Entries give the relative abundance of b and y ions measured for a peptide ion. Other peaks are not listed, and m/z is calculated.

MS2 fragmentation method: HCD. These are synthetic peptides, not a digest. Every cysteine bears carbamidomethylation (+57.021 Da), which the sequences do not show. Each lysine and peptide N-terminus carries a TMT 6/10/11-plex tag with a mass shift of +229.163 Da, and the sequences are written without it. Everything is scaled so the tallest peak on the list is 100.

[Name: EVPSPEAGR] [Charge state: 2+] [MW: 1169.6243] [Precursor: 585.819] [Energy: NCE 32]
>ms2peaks
(175.119, 18.0%) <y1>
(232.140, 2.0%) <y2>
(303.178, 44.0%) <y3>
(359.213, 55.0%) <b1>
(458.281, 69.0%) <b2>
(529.273, 6.0%) <y5>
(555.334, 4.0%) <b3>
(616.305, 4.0%) <y6>
(642.366, 41.0%) <b4>
(713.358, 100.0%) <y7>
(812.426, 46.0%) <y8>
(868.461, 53.0%) <b6>
(939.498, 15.0%) <b7>
(996.520, 18.0%) <b8>

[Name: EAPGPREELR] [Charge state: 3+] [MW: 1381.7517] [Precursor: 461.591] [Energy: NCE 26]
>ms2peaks
(175.119, 9.0%) <y1>
(288.203, 42.0%) <y2>
(359.213, 5.0%) <b1>
(417.246, 2.0%) <y3>
(419.243, 2.0%) <b6++>
(430.250, 14.0%) <b2>
(477.262, 2.0%) <y8++>
(483.764, 5.0%) <b7++>
(512.780, 12.0%) <y9++>
(546.288, 3.0%) <y4>
(548.285, 100.0%) <b8++>
(584.324, 10.0%) <b4>
(604.827, 23.0%) <b9++>

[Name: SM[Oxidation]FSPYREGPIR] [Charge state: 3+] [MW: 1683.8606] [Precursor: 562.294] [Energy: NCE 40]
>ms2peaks
(175.119, 100.0%) <y1>
(288.203, 3.0%) <y2>
(317.202, 23.0%) <b1>
(364.214, 3.0%) <y6++>
(385.256, 7.0%) <y3>
(442.277, 52.0%) <y4>
(445.746, 4.0%) <y7++>
(464.238, 18.0%) <b2>
(494.272, 26.0%) <y8++>
(537.788, 6.0%) <y9++>
(571.320, 31.0%) <y5>
(611.306, 22.0%) <b3>
(650.813, 7.0%) <b9++>
(698.338, 6.0%) <b4>
(699.340, 4.0%) <b10++>

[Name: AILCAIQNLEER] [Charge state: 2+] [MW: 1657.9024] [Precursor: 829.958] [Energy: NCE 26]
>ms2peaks
(175.119, 72.0%) <y1>
(301.207, 82.0%) <b1>
(304.162, 99.0%) <y2>
(414.291, 100.0%) <b2>
(433.204, 11.0%) <y3>
(527.375, 71.0%) <b3>
(546.288, 9.0%) <y4>
(660.331, 19.0%) <y5>
(687.406, 31.0%) <b4>
(758.443, 35.0%) <b5>
(788.390, 28.0%) <y6>
(871.527, 45.0%) <b6>
(901.474, 19.0%) <y7>
(972.511, 23.0%) <y8>
(999.586, 23.0%) <b7>
(1132.542, 44.0%) <y9>
(1245.626, 51.0%) <y10>
(1355.755, 38.0%) <b10>
(1358.710, 31.0%) <y11>
(1484.798, 21.0%) <b11>

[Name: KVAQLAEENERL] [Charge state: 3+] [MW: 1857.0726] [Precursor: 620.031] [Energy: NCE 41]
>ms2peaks
(132.102, 2.0%) <y1>
(288.203, 23.0%) <y2>
(294.218, 33.0%) <b1++>
(343.752, 33.0%) <b2++>
(379.270, 51.0%) <b3++>
(417.246, 3.0%) <y3>
(443.300, 100.0%) <b4++>
(499.842, 36.0%) <b5++>
(531.289, 16.0%) <y4>
(535.360, 32.0%) <b6++>
(587.428, 13.0%) <b1>
(599.882, 24.0%) <b7++>
(660.331, 15.0%) <y5>
(664.403, 13.0%) <b8++>
(686.497, 6.0%) <b2>
(721.424, 4.0%) <b9++>
(757.534, 8.0%) <b3>
(785.946, 6.0%) <b10++>
(789.374, 7.0%) <y6>
(860.411, 26.0%) <y7>
(885.592, 9.0%) <b4>
(973.495, 10.0%) <y8>
(998.676, 2.0%) <b5>
(1069.713, 2.0%) <b6>
(1101.553, 4.0%) <y9>
(1172.591, 8.0%) <y10>
(1271.659, 6.0%) <y11>

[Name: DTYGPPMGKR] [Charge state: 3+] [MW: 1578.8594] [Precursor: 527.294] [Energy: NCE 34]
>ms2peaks
(175.119, 45.0%) <y1>
(295.203, 5.0%) <y3++>
(345.197, 28.0%) <b1>
(446.245, 14.0%) <b2>
(457.776, 20.0%) <y6++>
(486.287, 20.0%) <y7++>
(567.818, 19.0%) <y8++>
(609.308, 16.0%) <b3>
(618.342, 68.0%) <y9++>
(666.330, 100.0%) <b4>
(703.381, 38.0%) <b9++>
(817.492, 6.0%) <y5>

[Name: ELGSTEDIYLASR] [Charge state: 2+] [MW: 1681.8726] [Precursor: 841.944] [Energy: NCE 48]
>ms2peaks
(175.119, 66.0%) <y1>
(262.151, 18.0%) <y2>
(333.188, 14.0%) <y3>
(359.213, 100.0%) <b1>
(446.272, 11.0%) <y4>
(472.297, 22.0%) <b2>
(529.318, 27.0%) <b3>
(609.336, 9.0%) <y5>
(616.350, 19.0%) <b4>
(717.398, 12.0%) <b5>
(722.420, 33.0%) <y6>
(837.446, 4.0%) <y7>
(846.441, 10.0%) <b6>
(961.468, 68.0%) <b7>
(966.489, 2.0%) <y8>
(1074.552, 4.0%) <b8>
(1211.590, 1.0%) <y11>
(1324.674, 1.0%) <y12>

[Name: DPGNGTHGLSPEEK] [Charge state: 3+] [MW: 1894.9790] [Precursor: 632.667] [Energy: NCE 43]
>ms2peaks
(345.197, 100.0%) <b1>
(366.210, 11.0%) <y4++>
(376.276, 41.0%) <y1>
(454.725, 41.0%) <b7++>
(483.236, 59.0%) <b8++>
(499.271, 15.0%) <b3>
(505.318, 38.0%) <y2>
(563.309, 3.0%) <y8++>
(613.314, 15.0%) <b4>
(634.361, 22.0%) <y3>
(642.343, 4.0%) <y10++>
(670.336, 34.0%) <b5>
(699.365, 3.0%) <y11++>
(731.414, 84.0%) <y4>
(771.383, 74.0%) <b6>
(818.446, 39.0%) <y5>
(908.442, 3.0%) <b7>
(931.530, 9.0%) <y6>
(988.551, 16.0%) <y7>
(1125.610, 2.0%) <y8>

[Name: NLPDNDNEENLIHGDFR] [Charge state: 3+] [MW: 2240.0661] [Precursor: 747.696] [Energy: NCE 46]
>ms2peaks
(175.119, 25.0%) <y1>
(316.151, 6.0%) <y5++>
(322.187, 97.0%) <y2>
(344.213, 100.0%) <b1>
(437.214, 2.0%) <y3>
(457.297, 76.0%) <b2>
(494.236, 9.0%) <y4>
(554.350, 2.0%) <b3>
(631.295, 12.0%) <y5>
(669.377, 21.0%) <b4>
(744.379, 5.0%) <y6>
(783.420, 5.0%) <b5>
(857.463, 2.0%) <y7>
(898.447, 9.0%) <b6>
(971.506, 1.0%) <y8>
(1012.490, 3.0%) <b7>

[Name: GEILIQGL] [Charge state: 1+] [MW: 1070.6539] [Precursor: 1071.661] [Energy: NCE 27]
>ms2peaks
(287.192, 1.0%) <b1>
(317.182, 2.0%) <y3>
(416.234, 17.0%) <b2>
(529.318, 35.0%) <b3>
(642.402, 79.0%) <b4>
(755.486, 100.0%) <b5>
(883.545, 68.0%) <b6>
(940.567, 18.0%) <b7>

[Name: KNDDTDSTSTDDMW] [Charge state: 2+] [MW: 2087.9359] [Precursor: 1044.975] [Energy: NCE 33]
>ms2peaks
(205.097, 8.0%) <y1>
(336.138, 5.0%) <y2>
(587.428, 4.0%) <b1>
(617.819, 8.0%) <b7++>
(668.343, 9.0%) <b8++>
(701.471, 1.0%) <b2>
(711.859, 9.0%) <b9++>
(762.383, 4.0%) <b10++>
(816.498, 8.0%) <b3>
(819.897, 27.0%) <b11++>
(877.410, 100.0%) <b12++>
(931.525, 8.0%) <b4>
(942.930, 12.0%) <b13++>
(1032.573, 1.0%) <b5>
(1147.599, 8.0%) <b6>
(1234.632, 2.0%) <b7>
(1335.679, 2.0%) <b8>

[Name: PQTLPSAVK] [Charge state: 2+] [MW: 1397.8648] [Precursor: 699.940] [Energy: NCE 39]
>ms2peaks
(376.276, 72.0%) <y1>
(455.282, 43.0%) <b2>
(475.344, 20.0%) <y2>
(546.381, 14.0%) <y3>
(556.329, 74.0%) <b3>
(633.413, 8.0%) <y4>
(669.413, 57.0%) <b4>
(730.466, 100.0%) <y5>
(766.466, 2.0%) <b5>
(843.550, 12.0%) <y6>
(853.498, 6.0%) <b6>
(924.535, 9.0%) <b7>
(944.598, 7.0%) <y7>
(1023.604, 6.0%) <b8>
(1072.656, 2.0%) <y8>